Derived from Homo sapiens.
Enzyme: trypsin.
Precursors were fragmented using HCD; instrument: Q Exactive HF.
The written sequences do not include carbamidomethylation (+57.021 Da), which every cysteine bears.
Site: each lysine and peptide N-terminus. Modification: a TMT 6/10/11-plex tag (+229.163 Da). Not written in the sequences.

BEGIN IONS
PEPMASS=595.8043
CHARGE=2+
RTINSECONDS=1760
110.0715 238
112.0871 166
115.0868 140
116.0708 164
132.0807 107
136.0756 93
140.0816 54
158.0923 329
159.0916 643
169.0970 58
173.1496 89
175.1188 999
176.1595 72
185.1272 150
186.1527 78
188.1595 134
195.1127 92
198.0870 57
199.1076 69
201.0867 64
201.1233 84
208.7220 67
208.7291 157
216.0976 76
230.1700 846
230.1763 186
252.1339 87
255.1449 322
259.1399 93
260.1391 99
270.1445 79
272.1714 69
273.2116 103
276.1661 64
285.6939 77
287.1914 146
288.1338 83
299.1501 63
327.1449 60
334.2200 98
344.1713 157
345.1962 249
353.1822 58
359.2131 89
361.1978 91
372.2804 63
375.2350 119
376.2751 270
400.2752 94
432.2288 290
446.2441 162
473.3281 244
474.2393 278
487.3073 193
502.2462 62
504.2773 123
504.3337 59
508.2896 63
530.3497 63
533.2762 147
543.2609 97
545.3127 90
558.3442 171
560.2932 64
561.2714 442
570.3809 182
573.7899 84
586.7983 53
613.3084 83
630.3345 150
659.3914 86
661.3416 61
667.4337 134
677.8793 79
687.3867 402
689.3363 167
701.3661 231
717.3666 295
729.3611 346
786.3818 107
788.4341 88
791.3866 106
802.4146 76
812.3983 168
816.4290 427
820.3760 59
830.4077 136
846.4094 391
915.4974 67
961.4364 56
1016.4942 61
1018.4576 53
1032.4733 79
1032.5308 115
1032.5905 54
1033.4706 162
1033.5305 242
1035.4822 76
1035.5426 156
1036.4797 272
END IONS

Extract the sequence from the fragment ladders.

For the precursor at m/z 595.8043 in charge state 2+, the neutral mass is 1189.594 Da.

We read the y series from the C-terminus, starting from water plus a proton (19.018):
y1 175.1188: +156.1010 = R
y2 361.1978: +186.0790 = W
y? 630.3345: +269.1367 = residues not identified by this step
y? 717.3666: +87.0321 = S
y? 846.4094: +129.0428 = E
Step from the last y ion to MH+: 344.19 = D with the terminal +229.16

Beginning at a proton (1.007), read the b ions from the N-terminus:
b1 345.1962: +344.1889 = D with the terminal +229.16
b2 474.2393: +129.0431 = E
b3 561.2714: +87.0321 = S
b5 729.3611: +168.0897 = a gap consistent with A + P
b6 830.4077: +101.0466 = T
b7 1016.4942: +186.0865 = W
How far from the last b ion to MH+ minus water? 156.10 = R

That gives DES[gap 168.0897]TWR; these steps do not settle the rest.

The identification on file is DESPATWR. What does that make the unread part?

168.0897 = PA (calculated 168.090)
The peptide's calculated mass is 1189.593 Da.

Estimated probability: 99%
Interpreted peaks: 112.0871 [immonium R-NH3]; 158.0923 [y1-NH3]; 159.0916 [immonium W]; 175.1188 [y1]; 230.1700 [whole tag]; 252.1339 [int PAT-H2O]; 270.1445 [int PAT]; 344.1713 [y2-NH3]; 345.1962 [b1]; 361.1978 [y2]; 446.2441 [a2]; 474.2393 [b2]; 543.2609 [b3-H2O]; 561.2714 [b3]; 586.7983 [parent-H2O^2]; 613.3084 [y5-NH3]; 630.3345 [y5]; 701.3661 [a5]; 717.3666 [y6]; 729.3611 [b5]; 802.4146 [a6]; 812.3983 [b6-H2O]; 830.4077 [b6]; 846.4094 [y7]; 1016.4942 [b7]